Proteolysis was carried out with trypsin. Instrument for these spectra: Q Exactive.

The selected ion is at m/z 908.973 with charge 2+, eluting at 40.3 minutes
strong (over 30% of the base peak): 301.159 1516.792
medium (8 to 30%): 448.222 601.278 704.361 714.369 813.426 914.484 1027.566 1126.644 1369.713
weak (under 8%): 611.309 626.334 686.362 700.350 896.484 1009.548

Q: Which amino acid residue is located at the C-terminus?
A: Glutamine (Q)

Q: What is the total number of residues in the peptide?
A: The peptide has 16 residues.

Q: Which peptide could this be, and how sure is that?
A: IKDEDIVTLVDQFPGQ [99%]

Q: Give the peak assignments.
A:
| m/z | ion |
|---|---|
| 1516.79 | b13 |
| 1027.57 | b9 |
| 813.43 | b7 |
| 1369.71 | b12 |
| 1126.64 | b10 |
| 914.48 | b8 |
| 448.22 | y4 |
| 714.37 | b6 |
| 601.28 | b5 |
| 896.48 | b8-H2O |
| 1009.55 | b9-H2O |

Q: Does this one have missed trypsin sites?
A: The peptide has 1, after K2.

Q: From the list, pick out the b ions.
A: b5, b6, b7, b8, b9, b10, b12 and b13.

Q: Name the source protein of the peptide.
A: Ribulose bisphosphate carboxylase/oxygenase activase, chloroplastic (RCA, P10896), residues 325 to 340 (other genes whose proteins hold it: 1).